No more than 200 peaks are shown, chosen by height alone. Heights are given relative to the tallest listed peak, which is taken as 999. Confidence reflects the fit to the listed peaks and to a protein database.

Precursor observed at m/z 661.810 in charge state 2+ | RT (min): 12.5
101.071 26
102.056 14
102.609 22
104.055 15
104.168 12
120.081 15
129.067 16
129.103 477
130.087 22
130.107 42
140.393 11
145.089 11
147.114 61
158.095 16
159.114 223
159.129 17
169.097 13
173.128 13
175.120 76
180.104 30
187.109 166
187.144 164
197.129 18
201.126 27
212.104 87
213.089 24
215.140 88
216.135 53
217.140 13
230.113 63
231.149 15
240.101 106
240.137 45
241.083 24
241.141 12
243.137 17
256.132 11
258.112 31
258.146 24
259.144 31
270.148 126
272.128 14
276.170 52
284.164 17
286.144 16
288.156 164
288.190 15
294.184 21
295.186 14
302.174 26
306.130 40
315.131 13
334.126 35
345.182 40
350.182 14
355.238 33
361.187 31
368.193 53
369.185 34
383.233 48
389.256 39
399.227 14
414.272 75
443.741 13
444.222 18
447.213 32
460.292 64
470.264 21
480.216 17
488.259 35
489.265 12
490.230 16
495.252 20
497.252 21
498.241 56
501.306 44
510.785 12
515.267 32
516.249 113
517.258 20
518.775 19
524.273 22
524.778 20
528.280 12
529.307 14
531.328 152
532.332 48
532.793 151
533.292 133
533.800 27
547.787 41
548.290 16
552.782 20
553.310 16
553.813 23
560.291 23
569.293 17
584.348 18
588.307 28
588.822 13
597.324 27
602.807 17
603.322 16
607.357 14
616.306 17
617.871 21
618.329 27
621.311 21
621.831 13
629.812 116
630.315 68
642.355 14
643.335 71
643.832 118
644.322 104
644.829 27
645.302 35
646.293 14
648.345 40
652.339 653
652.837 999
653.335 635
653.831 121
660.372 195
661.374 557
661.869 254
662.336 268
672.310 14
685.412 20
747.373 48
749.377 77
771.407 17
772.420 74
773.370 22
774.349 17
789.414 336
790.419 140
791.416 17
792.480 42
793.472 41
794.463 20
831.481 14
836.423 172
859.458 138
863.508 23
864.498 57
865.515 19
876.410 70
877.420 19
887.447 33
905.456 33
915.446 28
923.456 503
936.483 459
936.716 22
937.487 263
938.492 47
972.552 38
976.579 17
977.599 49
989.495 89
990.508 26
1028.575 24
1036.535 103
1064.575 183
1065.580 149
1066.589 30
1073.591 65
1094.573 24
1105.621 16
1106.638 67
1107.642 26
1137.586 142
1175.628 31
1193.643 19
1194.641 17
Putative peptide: M(ox)WLEEKEGER, 0.90
Modified residues: oxidation on M1 | Chemical formula: C56H87N15O20S | Intensity explained: 6% | Bonds covered: 7 of 9 | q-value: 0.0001 | Stretches of unproven order: M1-W2, G8-E9
Fragment assignments: 629.812: prec-CH4SO 2+ | 989.495: y8 | 175.120: y1 | 876.410: y7 | 630.315: prec-CH4SO 2+ isotope | 747.373: y6 | 306.130: a2 | 334.126: b2 | 447.213: b3 | 361.187: y3 | 618.329: y5 | 495.252: y8 2+ | 877.420: y7 isotope | 490.230: y4 | 158.095: y1-NH3 | 104.055: imm(M) | 102.056: imm(E)
Probably mixed in: QEKFEEAAITR (2+, m/z 661.34): 258.112: b2 | 276.170: y2 | 389.256: y3 | 460.292: y4 | 531.328: y5 | 660.372: y6 | 789.414: y7 | 936.483: y8

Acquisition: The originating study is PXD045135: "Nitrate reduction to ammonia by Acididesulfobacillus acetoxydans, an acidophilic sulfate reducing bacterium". The specimen is from Acididesulfobacillus acetoxydans. Digestion protease: trypsin. MS/MS on Orbitrap Exploris 480, fragmentation by HCD.